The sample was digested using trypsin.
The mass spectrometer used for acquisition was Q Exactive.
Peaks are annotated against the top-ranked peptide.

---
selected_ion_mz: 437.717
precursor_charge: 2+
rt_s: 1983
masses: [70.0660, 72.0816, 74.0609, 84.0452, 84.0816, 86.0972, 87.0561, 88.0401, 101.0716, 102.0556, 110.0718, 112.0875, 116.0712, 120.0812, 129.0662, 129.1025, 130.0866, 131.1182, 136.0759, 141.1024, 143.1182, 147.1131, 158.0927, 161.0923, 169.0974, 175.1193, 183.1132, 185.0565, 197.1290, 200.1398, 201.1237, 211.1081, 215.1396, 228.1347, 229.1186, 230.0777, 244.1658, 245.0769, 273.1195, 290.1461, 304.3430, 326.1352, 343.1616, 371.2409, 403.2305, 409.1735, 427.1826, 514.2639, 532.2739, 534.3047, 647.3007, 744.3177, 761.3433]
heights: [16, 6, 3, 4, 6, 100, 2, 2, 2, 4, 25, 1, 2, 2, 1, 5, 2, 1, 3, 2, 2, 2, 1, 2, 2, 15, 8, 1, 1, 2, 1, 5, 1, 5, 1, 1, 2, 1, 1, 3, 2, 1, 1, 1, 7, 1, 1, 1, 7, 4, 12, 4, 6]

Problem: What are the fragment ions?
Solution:
84.05	imm(E-H2O)
86.10	imm(L/I)
87.06	imm(N)
88.04	imm(D)
102.06	imm(E)
112.09	imm(R-NH3)
158.09	y1-NH3
175.12	y1
200.14	a2
201.12	int(LD-CO)
211.11	b2-NH3
228.13	b2
229.12	int(LD)
230.08	int(ND)
245.08	int(DE)
273.12	y2-NH3
290.15	y2
326.14	b3-NH3
343.16	b3
403.23	y3
514.26	y4-H2O
532.27	y4
647.30	y5
744.32	y6-NH3
761.34	y6

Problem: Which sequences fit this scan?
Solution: LNDELDR
ID confidence: very strong
Other contenders: -

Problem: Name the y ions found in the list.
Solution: y1, y2, y3, y4, y5 and y6.

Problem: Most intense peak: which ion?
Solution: m/z 86.0972 corresponds to imm(L/I), i.e. the immonium ion of leucine or isoleucine.

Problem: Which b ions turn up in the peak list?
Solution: b2 and b3.

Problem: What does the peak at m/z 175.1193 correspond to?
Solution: m/z 175.1193 = y1; the last residue (R), charge 1+.